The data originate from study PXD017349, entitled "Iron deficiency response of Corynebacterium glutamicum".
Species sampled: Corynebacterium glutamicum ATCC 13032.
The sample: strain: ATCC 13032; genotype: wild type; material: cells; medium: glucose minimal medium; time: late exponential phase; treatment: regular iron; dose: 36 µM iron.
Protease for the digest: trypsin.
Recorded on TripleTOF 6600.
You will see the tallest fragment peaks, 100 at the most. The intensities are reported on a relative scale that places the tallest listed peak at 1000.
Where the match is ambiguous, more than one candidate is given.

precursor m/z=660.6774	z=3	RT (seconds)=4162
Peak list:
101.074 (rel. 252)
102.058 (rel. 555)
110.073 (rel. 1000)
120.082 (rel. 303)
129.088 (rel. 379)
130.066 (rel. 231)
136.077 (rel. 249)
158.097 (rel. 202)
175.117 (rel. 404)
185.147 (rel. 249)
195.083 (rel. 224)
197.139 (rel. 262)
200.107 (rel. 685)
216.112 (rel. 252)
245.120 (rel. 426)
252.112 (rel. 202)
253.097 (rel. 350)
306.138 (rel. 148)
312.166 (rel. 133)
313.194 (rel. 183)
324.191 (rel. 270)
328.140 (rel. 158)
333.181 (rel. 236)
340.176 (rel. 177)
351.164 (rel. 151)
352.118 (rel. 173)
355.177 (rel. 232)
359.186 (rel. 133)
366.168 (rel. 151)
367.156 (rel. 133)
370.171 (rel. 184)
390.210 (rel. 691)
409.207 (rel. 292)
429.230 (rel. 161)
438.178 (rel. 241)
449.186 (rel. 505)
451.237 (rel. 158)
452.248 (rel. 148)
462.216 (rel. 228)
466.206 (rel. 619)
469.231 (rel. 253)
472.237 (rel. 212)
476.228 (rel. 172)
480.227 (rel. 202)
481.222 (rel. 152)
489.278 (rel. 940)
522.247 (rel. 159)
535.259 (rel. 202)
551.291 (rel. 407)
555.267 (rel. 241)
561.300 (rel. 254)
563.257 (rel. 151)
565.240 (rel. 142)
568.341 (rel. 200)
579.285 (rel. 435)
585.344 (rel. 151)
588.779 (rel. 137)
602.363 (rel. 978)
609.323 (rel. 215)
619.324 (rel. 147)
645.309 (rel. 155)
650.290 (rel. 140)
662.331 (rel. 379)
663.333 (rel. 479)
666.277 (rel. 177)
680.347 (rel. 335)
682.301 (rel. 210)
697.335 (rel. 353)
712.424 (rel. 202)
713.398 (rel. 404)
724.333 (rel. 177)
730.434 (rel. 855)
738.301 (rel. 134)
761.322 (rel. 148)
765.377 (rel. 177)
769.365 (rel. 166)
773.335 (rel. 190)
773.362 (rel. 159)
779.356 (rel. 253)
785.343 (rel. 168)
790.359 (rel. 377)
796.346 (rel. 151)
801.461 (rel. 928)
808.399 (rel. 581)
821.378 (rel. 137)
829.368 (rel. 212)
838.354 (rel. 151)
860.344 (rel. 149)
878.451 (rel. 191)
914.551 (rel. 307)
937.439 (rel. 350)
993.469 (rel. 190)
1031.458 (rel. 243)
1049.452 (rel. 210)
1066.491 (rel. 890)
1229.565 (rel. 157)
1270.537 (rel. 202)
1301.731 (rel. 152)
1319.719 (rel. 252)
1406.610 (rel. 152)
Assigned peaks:
mz,ion
110.073,immonium H
602.363,y6
489.278,y5
801.461,y8
1066.491,b9
730.434,y7
390.210,y4
466.206,b4
808.399,b7
449.186,b4-17
579.285,b5
245.120,y2-17
175.117,y1
713.398,y7-17
662.331,b6-18
937.439,b8
680.347,b6
914.551,y9
469.231,b8^2+
333.181,y3
1049.452,b9-17
712.424,y7-18
252.112,internal NH
585.344,y6-17
Candidate sequences:
* VNHDLTQEEIAQLVGASR | 99%
PTMs: none | Chemical formula: C83H138N26O30 | Monoisotopic mass: 1979.0072 Da | Precursor error: +1.6 ppm | Matched intensity: 43% | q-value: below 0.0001 | Protein: CRP-like cAMP-activated global transcriptional regulator (glxR, Q79VI7) | Neutral mass: 1979.010 Da | Residues the ladder does not order: V1-D4, A16-S17